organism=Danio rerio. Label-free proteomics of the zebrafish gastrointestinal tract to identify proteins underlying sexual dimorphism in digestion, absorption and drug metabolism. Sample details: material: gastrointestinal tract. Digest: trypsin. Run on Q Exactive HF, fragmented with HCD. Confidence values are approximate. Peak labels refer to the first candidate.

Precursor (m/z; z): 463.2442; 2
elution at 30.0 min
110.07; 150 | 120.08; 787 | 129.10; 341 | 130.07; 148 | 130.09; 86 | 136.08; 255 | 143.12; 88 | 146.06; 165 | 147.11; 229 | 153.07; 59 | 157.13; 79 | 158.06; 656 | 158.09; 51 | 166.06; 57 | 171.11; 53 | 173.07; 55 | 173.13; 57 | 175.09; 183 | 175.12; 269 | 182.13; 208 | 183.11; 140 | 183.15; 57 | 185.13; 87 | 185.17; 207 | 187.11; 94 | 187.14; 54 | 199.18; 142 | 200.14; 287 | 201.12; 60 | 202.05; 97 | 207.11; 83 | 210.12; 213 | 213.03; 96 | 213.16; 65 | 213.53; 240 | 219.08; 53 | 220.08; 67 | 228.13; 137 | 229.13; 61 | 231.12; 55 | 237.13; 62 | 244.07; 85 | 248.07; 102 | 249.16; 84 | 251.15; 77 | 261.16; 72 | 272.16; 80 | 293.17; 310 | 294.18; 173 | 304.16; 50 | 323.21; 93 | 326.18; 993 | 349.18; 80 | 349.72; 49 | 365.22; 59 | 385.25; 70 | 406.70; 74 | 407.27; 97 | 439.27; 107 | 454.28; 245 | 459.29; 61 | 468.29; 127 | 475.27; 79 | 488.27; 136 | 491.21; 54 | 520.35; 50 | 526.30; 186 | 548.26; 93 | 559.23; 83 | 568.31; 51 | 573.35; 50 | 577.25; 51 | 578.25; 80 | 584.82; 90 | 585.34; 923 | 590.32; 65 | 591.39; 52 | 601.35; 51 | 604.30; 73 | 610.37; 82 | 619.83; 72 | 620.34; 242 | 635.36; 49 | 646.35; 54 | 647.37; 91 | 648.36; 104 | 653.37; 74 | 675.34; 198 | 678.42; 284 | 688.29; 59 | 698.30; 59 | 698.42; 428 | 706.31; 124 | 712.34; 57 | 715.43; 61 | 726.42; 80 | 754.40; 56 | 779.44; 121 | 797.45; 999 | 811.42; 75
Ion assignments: y1 +K at 147.11, y2 +F at 294.18, y3 +L at 407.27, y4 +I at 520.35, y5 +A at 591.39, y6 +S at 678.42, b2 +SC(cam) at 248.07, y1-18 at 129.10, y1-17 at 130.09, a2 at 220.08, F immonium at 120.08
Ranked matches:
#1 SC(cam)SAILFK - 0.90
Mods: carbamidomethylation on C2
Monoisotopic mass: 924.4739 Da
Precursor error: -0.0 ppm
Intensity explained: 15%
Bond coverage: 6 of 7
Source protein: Magnesium transporter NIPA2 isoform X1 (nipa2, A0A8M2BDB1)
Location: 311-318
Protein's organism: Danio rerio
Cleavage: one end was not made by the enzyme
Order taken from the database: S1-C2